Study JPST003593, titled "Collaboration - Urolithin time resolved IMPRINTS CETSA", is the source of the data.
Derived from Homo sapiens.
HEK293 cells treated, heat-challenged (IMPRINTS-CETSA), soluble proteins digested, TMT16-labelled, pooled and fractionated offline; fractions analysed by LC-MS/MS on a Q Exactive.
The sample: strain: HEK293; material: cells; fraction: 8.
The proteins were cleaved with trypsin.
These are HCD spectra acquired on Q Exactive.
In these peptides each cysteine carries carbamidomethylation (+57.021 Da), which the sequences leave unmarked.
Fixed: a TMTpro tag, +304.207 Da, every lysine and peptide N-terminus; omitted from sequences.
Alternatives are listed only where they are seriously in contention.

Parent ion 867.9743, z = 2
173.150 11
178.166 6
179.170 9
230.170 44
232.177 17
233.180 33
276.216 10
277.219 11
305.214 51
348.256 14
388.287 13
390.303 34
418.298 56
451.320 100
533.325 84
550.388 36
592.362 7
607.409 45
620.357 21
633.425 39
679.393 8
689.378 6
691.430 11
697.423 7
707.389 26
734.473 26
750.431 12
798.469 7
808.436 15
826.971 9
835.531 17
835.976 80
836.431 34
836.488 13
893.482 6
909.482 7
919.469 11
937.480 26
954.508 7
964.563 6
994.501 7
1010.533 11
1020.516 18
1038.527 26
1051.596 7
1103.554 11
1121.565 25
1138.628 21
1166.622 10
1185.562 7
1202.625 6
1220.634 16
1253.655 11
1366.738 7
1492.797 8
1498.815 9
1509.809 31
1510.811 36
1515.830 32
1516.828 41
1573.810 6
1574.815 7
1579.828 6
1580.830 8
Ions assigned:
451.32 y1
550.39 y2
697.42 y3
798.47 y4
1202.63 y8
418.30 b1
533.33 b2
620.36 b3
707.39 b4
836.43 b5
937.48 b6
1038.53 b7
1185.56 b8
633.43 y3-CH4SO
734.47 y4-CH4SO
964.56 y6-CH4SO
1051.60 y7-CH4SO
1138.63 y8-CH4SO
1253.66 y9-CH4SO
689.38 b4-H2O
919.47 b6-H2O
1020.52 b7-H2O
1121.57 b8-CH4SO
1220.63 b9-CH4SO
390.30 a1
592.36 a3
679.39 a4
808.44 a5
909.48 a6
1010.53 a7
835.98 parent-CH4SO++
305.21 cleaved tag
Suggested sequence: LDSSETTM(ox)VK
Chance of being right: 99%
Competing matches: none found
Theoretical neutral mass: 1733.9366 Da | Error: -1.5 ppm | Matched intensity: 62% | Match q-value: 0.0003 | From protein: SUMO-activating enzyme subunit 1 (SAE1, Q9UBE0) | Protein positions: 199-208 | Precursor neutral mass: 1733.934 Da